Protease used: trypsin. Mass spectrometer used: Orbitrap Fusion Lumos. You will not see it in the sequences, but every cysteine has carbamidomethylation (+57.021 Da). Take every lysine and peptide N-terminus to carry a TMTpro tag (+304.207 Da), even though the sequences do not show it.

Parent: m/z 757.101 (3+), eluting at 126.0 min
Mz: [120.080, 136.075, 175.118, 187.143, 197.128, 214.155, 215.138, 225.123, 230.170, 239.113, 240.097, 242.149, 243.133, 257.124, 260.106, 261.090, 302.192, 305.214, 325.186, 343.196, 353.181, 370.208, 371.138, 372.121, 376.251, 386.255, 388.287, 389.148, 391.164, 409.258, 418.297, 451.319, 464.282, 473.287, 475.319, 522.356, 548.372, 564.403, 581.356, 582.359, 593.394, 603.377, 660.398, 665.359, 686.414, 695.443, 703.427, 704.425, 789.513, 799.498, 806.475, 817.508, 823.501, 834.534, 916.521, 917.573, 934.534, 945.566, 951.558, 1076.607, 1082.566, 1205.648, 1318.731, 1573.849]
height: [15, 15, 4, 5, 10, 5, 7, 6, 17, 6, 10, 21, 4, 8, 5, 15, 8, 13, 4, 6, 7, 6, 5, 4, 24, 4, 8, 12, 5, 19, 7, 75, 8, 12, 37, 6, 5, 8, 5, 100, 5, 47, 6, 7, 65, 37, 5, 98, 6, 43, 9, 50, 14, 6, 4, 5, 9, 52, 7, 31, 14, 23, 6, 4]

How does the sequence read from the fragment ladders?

Precursor m/z = 757.101, charge = 3+, neutral mass = 2268.281 Da.

Starting from water plus a proton (19.018), the y series reads from the C-terminus:
y1 451.319: +432.301 = K(+304.21)
y2 582.359: +131.040 = M
y3 695.443: +113.084 = L/I
y4 823.501: +128.058 = Q
y5 951.558: +128.057 = Q
The gap from the last y ion to the whole peptide (MH+) is 1317.73, which corresponds to an unresolved gap

Reading the b ions from the N-terminus, with a proton (1.007) as the start:
b1 376.251: +375.244 = A with the terminal +304.21
b2 475.319: +99.068 = V
b3 603.377: +128.058 = Q
b4 704.425: +101.048 = T
b5 817.508: +113.083 = L/I
b6 945.566: +128.058 = Q
b7 1076.607: +131.041 = M
b8 1205.648: +129.041 = E
b9 1318.731: +113.083 = L/I

Result: AVQTLQMELQQIMK, 2268.283 Da (calculated). The mass differences alone cannot distinguish L from I.

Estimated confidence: 0.99
Fragment matches:
451.319: y1
582.359: y2
695.443: y3
823.501: y4
951.558: y5
376.251: b1
475.319: b2
603.377: b3
704.425: b4
817.508: b5
945.566: b6
1076.607: b7
1205.648: b8
1318.731: b9
806.475: y4-NH3
934.534: y5-NH3
686.414: b4-H2O
799.498: b5-H2O
789.513: a5
917.573: a6
187.143: int. TL-CO
197.128: int. TL-H2O
214.155: int. LQ-CO
215.138: int. TL
225.123: int. EL-H2O
242.149: int. LQ
243.133: int. EL
257.124: int. QQ
260.106: int. QM
261.090: int. ME
325.186: int. QTL-H2O
343.196: int. QTL
370.208: int. LQQ
371.138: int. QME-H2O
389.148: int. QME
305.214: tag ion